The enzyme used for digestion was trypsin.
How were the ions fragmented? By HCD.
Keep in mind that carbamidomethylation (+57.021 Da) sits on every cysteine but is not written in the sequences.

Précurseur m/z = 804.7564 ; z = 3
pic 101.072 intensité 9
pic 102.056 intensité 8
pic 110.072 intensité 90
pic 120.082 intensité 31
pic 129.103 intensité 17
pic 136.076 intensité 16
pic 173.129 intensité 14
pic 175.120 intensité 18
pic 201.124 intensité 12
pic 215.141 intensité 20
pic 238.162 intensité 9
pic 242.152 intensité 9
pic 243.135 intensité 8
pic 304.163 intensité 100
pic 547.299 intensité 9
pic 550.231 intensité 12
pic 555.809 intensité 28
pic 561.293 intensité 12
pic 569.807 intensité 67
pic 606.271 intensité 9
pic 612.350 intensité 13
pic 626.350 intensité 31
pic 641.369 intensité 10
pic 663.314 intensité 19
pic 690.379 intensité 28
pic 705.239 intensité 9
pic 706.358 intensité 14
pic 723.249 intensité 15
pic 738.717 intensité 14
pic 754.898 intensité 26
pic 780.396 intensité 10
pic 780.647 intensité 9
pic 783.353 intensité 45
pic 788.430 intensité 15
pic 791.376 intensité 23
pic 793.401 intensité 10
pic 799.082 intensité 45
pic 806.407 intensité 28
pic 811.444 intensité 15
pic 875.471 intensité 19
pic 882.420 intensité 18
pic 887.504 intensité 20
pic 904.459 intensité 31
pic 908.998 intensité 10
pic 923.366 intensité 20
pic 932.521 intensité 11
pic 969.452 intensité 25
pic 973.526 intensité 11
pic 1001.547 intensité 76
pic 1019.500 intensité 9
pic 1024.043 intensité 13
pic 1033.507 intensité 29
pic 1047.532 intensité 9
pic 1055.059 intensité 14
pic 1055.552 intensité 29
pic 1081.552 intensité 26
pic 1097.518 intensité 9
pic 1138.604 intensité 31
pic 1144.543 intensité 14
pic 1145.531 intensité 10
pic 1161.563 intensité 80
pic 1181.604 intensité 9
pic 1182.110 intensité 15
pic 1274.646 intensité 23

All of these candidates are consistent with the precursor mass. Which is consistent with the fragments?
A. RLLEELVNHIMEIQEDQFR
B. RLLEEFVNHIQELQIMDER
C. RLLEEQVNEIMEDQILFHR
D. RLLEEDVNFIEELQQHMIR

Chosen: B (RLLEEFVNHIQELQIMDER). Ion matches (b and y): 2 for A, 22 for B, 2 for C and 2 for D.

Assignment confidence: 99%
Fragment ions: 101.072 = immonium Q; 102.056 = immonium E; 110.072 = immonium H; 120.082 = immonium F; 175.120 = y(1); 215.141 = LE-CO internal; 242.152 = IQ internal; 243.135 = LE internal; 304.163 = y(2); 550.231 = y(4); 561.293 = b(9)-NH3++; 569.807 = b(9)++; 626.350 = b(10)++; 641.369 = b(5); 663.314 = y(5); 690.379 = b(11)++; 706.358 = y(11)++; 754.898 = b(12)++; 788.430 = b(6); 791.376 = y(6); 799.082 = precursor-NH3+++; 811.444 = b(13)++; 875.471 = b(14)++; 887.504 = b(7); 904.459 = y(7); 1001.547 = b(8); 1033.507 = y(8); 1055.059 = b(17)++; 1055.552 = b(17)++ iso1; 1138.604 = b(9); 1144.543 = y(9)-NH3; 1161.563 = y(9); 1274.646 = y(10)